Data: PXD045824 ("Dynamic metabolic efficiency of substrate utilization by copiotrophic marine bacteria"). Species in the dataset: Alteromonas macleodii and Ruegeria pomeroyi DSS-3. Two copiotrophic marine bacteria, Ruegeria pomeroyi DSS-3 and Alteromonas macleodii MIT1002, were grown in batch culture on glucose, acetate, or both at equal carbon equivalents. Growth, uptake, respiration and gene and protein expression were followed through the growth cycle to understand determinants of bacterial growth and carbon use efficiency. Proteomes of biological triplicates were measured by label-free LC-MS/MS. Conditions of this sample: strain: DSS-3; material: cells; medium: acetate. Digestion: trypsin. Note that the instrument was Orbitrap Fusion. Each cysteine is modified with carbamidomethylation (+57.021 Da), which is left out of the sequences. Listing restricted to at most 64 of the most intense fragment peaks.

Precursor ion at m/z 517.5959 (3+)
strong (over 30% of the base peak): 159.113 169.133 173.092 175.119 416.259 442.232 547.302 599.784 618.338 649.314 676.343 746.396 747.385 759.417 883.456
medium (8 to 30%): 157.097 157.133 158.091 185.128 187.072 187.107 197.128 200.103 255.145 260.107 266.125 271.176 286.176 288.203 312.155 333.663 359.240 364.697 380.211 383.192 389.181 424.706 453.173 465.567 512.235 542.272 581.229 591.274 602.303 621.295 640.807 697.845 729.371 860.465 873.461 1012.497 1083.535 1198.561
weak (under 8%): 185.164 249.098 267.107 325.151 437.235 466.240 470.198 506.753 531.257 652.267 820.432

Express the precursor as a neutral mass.
1549.766 Da, i.e. (m/z − 1.00728) × 3.

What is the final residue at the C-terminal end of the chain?
R, arginine.

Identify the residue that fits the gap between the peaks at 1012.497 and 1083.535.
The two peaks differ by 71.038; this matches alanine (A), residue mass 71.037.

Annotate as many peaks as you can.
157.097 b2
157.133 internal AI-CO
158.091 y1-NH3
169.133 internal VP-CO
175.119 y1
185.128 internal AI
187.072 internal DA
197.128 internal VP
200.103 internal QA
249.098 internal EH-H2O
260.107 internal AMG
266.125 internal HQ
267.107 internal EH
271.176 y2-NH3
288.203 y2
312.155 internal PVD
359.240 y3
383.192 internal PVDA
416.259 y4
442.232 y8++
453.173 internal DAEH
465.567 y13+++
506.753 y9++
512.235 internal PVDAE
542.272 y10++
547.302 y5
591.274 y11-NH3++
599.784 y11++
618.338 y6
640.807 y12-NH3++
649.314 y12++
697.845 y13++
729.371 y7-NH3
746.396 y7
747.385 y14++
883.456 y8
1012.497 y9
1083.535 y10
1198.561 y11

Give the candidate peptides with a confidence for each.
{"GVPVDAEHQAMGAIR": "99%"}